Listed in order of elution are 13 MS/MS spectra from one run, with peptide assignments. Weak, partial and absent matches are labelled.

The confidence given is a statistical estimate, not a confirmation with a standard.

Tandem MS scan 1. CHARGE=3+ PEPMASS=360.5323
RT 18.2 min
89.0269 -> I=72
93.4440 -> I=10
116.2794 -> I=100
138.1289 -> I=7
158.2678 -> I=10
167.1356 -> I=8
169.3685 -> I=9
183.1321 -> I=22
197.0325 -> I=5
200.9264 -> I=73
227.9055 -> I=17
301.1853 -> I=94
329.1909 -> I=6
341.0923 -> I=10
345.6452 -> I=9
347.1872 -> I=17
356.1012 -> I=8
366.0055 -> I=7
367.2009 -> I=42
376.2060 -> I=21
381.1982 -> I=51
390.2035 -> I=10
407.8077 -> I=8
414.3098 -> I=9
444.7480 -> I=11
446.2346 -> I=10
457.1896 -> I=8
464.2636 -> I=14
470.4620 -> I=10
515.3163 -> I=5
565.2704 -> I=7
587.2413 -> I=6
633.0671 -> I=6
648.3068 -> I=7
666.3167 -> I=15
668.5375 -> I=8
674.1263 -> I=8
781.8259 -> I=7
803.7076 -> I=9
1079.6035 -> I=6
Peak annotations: y3 = 301.1853, y5 = 515.3163, b6 = 565.2704, b7 = 666.3167, b8^2 = 390.2035, y9-H2O^2 = 446.2346, b7-H2O = 648.3068, b8-H2O^2 = 381.1982
Interpretation: AVHEGATIPGK (confidence 90%)
Monoisotopic mass: 1078.5771 Da
Precursor error: -1.9 ppm
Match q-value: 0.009

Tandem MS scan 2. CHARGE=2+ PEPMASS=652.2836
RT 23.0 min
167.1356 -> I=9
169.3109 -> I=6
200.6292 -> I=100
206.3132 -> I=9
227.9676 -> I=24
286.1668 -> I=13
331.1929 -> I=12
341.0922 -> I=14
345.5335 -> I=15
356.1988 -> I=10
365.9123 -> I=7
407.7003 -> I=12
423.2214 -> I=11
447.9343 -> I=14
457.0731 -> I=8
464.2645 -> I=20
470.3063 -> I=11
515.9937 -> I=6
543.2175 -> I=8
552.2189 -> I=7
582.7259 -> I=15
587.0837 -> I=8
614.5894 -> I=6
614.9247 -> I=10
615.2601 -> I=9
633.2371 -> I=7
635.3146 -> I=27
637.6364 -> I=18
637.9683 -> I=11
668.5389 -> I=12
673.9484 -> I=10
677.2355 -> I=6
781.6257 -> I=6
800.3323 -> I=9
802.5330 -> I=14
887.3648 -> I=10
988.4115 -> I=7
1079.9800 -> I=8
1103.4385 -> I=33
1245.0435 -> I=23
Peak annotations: y6 = 800.3323, y7 = 887.3648, y8 = 988.4115, y9 = 1103.4385, y9^2 = 552.2189, y9-H2O^2 = 543.2175, b6-H2O = 615.2601
Interpretation: TVDTSEMVM[+15.9949]M[+15.9949]K (confidence 45%); else TVDTSEM[+15.9949]VMM[+15.9949]K (confidence 25%); else TVDTSEM[+15.9949]VM[+15.9949]MK (confidence 20%)
The doubt is over which residue is modified.

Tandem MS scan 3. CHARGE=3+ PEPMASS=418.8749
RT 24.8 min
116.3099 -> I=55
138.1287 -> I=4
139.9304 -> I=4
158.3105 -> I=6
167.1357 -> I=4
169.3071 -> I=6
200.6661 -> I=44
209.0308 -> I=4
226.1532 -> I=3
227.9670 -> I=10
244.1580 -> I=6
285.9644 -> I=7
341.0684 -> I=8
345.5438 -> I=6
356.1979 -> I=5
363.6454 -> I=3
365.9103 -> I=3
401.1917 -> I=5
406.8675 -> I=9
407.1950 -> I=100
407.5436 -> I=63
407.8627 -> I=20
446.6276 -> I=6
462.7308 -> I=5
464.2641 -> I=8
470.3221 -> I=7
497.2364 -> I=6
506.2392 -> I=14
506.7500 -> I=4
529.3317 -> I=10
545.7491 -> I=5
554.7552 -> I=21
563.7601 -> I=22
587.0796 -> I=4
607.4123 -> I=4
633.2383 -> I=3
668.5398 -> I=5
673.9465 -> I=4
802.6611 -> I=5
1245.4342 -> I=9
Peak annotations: y5 = 529.3317, y8^2 = 462.7308, y10^2 = 563.7601, b6^2 = 363.6454, b10^2 = 554.7552, y2-H2O = 226.1532, b10-H2O^2 = 545.7491
Interpretation: KDSPC[+58.0055]HTALPK (confidence 90%)
Source protein: 27 kDa glycoprotein (Q8T113)
Organism: Bombyx mori

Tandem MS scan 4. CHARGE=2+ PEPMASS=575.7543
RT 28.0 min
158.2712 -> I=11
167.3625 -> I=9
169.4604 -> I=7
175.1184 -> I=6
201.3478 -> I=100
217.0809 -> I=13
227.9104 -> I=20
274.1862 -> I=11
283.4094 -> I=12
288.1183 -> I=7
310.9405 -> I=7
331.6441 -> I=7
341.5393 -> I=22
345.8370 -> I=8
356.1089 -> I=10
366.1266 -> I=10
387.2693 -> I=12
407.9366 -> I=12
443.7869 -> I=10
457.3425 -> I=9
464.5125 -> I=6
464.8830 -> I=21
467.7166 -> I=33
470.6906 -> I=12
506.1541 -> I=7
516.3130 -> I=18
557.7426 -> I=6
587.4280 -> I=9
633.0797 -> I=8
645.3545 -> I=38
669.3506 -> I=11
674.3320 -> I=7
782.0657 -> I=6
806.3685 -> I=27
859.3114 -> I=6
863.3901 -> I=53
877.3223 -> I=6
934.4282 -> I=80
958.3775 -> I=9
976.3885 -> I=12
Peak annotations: y1 = 175.1184, y2 = 274.1862, y3 = 387.2693, y4 = 516.3130, y5 = 645.3545, y6 = 806.3685, y7 = 863.3901, y8 = 934.4282, y8^2 = 467.7166, b2 = 217.0809, b3 = 288.1183, b5 = 506.1541, b8 = 877.3223, b9 = 976.3885, b8-H2O = 859.3114, b9-H2O = 958.3775
Interpretation: TDAGC[+58.0055]EELVR (confidence 90%)
Source protein: Peptidoglycan recognition protein (Q9XTN0)
Organism: Bombyx mori

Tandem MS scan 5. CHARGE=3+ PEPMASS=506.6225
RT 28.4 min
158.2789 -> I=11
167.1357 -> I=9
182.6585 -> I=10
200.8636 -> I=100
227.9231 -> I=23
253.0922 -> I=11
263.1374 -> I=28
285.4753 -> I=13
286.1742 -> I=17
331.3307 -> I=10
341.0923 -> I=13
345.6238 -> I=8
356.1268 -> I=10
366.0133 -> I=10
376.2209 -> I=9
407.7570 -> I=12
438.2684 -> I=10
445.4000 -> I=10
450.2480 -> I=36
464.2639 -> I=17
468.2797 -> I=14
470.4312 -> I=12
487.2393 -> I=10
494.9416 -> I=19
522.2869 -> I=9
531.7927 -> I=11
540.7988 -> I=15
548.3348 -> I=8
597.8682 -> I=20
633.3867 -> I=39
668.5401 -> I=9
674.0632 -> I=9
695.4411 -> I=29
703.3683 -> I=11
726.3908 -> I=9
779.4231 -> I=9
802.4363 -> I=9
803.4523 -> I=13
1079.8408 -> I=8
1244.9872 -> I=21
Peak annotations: y4 = 438.2684, y10^2 = 548.3348, y11^2 = 597.8682, y12^2 = 633.3867, y13^3 = 468.2797, b2 = 253.0922, b10^2 = 540.7988, b10-H2O^2 = 531.7927
Interpretation: DHAVVVGVFRPPPK (confidence 90%)
Monoisotopic mass: 1516.8514 Da
Precursor error: -3.8 ppm
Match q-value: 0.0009
Source protein: rRNA 2'-O-methyltransferase fibrillarin (101742289, A0A8R2AJ05)
Organism: Bombyx mori

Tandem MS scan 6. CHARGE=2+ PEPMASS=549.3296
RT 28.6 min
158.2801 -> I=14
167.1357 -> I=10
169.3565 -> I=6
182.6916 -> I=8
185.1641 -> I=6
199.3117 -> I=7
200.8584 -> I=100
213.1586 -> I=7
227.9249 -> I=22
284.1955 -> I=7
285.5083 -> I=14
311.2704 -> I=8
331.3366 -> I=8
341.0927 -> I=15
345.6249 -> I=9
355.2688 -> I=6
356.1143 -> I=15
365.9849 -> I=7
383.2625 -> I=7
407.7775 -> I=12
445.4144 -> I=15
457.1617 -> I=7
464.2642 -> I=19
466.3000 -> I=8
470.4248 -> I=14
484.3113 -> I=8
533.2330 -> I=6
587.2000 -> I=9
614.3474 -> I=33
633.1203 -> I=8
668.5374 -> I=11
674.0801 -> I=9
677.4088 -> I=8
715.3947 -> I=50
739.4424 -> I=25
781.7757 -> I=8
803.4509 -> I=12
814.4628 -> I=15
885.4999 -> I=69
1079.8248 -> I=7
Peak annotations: y6 = 614.3474, y7 = 715.3947, y8 = 814.4628, y9 = 885.4999, b2 = 213.1586, b3 = 284.1955, b4 = 383.2625, b5 = 484.3113, b5-H2O = 466.3000, a2 = 185.1641, a4 = 355.2688
Interpretation: IVAVTGPEAIK (confidence 90%)
Monoisotopic mass: 1096.6492 Da
Precursor error: -4.2 ppm
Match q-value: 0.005
Source protein: Alanine--tRNA ligase, cytoplasmic (P21894)
Organism: Bombyx mori

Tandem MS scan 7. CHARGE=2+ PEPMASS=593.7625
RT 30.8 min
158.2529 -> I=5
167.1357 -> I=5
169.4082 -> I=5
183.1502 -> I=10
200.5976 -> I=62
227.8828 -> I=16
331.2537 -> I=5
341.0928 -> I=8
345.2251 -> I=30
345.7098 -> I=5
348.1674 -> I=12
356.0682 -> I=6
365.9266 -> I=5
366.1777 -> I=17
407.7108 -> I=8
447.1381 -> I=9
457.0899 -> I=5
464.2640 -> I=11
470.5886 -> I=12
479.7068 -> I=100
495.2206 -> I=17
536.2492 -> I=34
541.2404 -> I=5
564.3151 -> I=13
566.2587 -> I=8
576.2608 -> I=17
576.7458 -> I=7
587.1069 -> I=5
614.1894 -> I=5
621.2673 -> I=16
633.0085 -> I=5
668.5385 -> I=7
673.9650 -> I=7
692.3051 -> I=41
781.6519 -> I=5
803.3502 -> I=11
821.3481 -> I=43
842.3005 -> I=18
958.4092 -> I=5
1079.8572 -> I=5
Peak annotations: y3 = 345.2251, y5 = 621.2673, y6 = 692.3051, y7 = 821.3481, y8 = 958.4092, y8^2 = 479.7068, y9^2 = 536.2492, b3 = 366.1777, b4 = 495.2206, b5 = 566.2587, b7 = 842.3005, b3-H2O = 348.1674
Interpretation: DLHEAC[+58.0055]DLGR (confidence 90%)

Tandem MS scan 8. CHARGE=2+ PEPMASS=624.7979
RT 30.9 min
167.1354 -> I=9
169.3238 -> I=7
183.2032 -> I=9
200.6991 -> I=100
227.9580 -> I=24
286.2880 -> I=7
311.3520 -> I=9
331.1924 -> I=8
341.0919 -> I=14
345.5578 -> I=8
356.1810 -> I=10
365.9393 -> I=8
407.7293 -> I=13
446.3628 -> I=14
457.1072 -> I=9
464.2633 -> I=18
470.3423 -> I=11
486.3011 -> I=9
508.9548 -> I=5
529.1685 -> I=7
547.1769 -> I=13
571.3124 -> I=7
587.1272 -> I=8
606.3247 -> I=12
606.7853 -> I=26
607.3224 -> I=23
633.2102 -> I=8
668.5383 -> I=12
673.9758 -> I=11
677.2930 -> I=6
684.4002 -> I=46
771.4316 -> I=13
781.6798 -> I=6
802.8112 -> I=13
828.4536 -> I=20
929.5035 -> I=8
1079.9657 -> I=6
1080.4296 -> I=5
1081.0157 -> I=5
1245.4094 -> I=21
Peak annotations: y4 = 486.3011, y6 = 684.4002, y7 = 771.4316, y8 = 828.4536, y9 = 929.5035, b6-H2O = 547.1769
Interpretation: C[+58.0055]SATGSPTPTIR (confidence 90%)
Source protein: protein-tyrosine-phosphatase (A0A8R1WPE9)
Organism: Bombyx mori

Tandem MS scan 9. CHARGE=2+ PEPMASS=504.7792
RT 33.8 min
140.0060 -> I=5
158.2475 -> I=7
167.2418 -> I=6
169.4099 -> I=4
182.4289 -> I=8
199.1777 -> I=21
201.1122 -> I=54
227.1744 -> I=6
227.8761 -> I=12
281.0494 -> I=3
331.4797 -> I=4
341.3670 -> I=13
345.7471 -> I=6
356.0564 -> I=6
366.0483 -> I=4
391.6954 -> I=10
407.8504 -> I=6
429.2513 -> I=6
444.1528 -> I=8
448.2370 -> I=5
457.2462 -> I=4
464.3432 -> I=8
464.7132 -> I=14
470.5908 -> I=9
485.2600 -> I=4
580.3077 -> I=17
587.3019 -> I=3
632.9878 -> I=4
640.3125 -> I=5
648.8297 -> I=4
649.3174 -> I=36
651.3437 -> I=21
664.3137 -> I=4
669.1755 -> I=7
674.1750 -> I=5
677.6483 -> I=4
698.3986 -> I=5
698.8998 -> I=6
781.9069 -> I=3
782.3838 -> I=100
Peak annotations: y5 = 580.3077, y6 = 651.3437, y7 = 782.3838, y7^2 = 391.6954, y8^2 = 448.2370, b2 = 227.1744, b4 = 429.2513, a2 = 199.1777
Interpretation: LIMAGNYVK (confidence 98%)
Monoisotopic mass: 1007.5474 Da
Precursor error: -3.5 ppm
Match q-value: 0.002

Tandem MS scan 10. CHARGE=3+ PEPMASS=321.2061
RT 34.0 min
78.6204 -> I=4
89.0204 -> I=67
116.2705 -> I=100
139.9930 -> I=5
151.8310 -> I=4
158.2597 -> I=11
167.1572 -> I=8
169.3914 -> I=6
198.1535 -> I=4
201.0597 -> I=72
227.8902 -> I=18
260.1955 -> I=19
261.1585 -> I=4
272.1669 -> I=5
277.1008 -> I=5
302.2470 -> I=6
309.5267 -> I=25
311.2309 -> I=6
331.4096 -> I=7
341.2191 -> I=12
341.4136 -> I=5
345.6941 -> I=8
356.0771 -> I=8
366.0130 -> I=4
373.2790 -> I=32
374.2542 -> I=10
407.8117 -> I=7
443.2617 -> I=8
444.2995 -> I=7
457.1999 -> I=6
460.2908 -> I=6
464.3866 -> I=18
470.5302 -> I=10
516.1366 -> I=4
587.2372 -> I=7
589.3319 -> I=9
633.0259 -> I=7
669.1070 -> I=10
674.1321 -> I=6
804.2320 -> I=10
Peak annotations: y2 = 260.1955, y3 = 373.2790, b2 = 261.1585, b5 = 589.3319, b4-H2O = 443.2617
Interpretation: IFLSQLLK (confidence 80%)

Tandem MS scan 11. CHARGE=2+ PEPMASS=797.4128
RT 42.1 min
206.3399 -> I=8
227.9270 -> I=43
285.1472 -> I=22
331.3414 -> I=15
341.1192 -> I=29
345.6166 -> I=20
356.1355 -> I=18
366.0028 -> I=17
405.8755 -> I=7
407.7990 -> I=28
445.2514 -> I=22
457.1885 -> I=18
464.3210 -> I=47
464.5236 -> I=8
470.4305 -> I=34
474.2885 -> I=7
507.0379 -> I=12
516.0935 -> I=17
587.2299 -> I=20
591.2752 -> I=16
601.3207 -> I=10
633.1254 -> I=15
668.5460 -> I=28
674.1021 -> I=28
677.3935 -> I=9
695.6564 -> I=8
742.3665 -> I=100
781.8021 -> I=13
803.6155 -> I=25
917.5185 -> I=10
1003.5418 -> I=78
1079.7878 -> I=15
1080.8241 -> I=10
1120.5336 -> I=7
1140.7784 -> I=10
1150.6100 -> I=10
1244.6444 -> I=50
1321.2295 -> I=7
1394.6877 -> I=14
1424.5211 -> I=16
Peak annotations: y4 = 474.2885, y9 = 1003.5418, y10 = 1150.6100, y12 = 1394.6877, b5 = 591.2752, b10 = 1120.5336
Interpretation: AKDEFPGFIDDLVK (confidence 90%)
Monoisotopic mass: 1592.8086 Da
Precursor error: +1.5 ppm
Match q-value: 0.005
Source protein: Eukaryotic translation initiation factor 3 subunit J (Q0ZB73)
Organism: Bombyx mori

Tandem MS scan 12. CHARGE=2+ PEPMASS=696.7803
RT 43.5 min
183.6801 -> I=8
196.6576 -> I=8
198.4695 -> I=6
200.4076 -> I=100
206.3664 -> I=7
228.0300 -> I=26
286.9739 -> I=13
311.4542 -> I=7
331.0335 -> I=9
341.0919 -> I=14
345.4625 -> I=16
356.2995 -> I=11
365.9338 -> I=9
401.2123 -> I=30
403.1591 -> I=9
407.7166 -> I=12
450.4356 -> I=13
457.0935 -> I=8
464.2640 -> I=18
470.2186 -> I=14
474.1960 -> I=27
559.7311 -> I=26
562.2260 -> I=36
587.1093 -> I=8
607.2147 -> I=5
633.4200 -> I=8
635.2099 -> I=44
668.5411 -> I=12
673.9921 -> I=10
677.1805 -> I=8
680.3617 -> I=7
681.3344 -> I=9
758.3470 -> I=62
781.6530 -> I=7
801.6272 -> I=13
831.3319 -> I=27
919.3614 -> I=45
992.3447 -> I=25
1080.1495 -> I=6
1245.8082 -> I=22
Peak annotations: y3 = 401.2123, y4 = 562.2260, y6 = 758.3470, y7 = 919.3614, y10^2 = 559.7311, b4 = 403.1591, b5 = 474.1960, b6 = 635.2099, b8 = 831.3319, b9 = 992.3447, a6 = 607.2147
Interpretation: [-17.0265]-QYAGAC[+58.0055]PVC[+58.0055]PER (confidence 90%)
Source protein: Odorant binding protein (A0A8R1WJM8)
Organism: Bombyx mori

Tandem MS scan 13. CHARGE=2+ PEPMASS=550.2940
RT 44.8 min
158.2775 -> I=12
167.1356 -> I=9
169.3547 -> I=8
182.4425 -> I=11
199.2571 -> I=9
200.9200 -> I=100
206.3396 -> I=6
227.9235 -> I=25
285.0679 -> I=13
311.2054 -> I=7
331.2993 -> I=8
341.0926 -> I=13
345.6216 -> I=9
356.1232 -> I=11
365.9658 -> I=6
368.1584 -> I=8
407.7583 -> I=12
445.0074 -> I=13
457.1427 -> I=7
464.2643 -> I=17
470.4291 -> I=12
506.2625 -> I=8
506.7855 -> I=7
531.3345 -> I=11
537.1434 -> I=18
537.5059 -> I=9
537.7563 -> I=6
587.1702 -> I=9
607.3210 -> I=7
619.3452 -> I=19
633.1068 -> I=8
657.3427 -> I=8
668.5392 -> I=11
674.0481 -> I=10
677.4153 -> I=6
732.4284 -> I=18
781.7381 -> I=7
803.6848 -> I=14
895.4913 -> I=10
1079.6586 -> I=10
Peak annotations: y4 = 506.2625, y5 = 619.3452, y6 = 732.4284, y7 = 895.4913, b3 = 368.1584
Interpretation: FGYLIDLMK (confidence 90%)
Monoisotopic mass: 1098.5784 Da
Precursor error: -4.5 ppm
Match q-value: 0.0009
Source protein: Protein BCCIP homolog (A0A8R2R614)
Organism: Bombyx mori

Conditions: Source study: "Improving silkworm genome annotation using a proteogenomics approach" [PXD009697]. Sample organism: Bombyx mori. Proteins extracted, separated by SDS-PAGE, in-gel digested; peptides analysed by shotgun nanoflow LC-MS/MS on an Ettan MDLC system coupled to an LTQ-Orbitrap. Cleaved with trypsin. Which instrument? LTQ Orbitrap.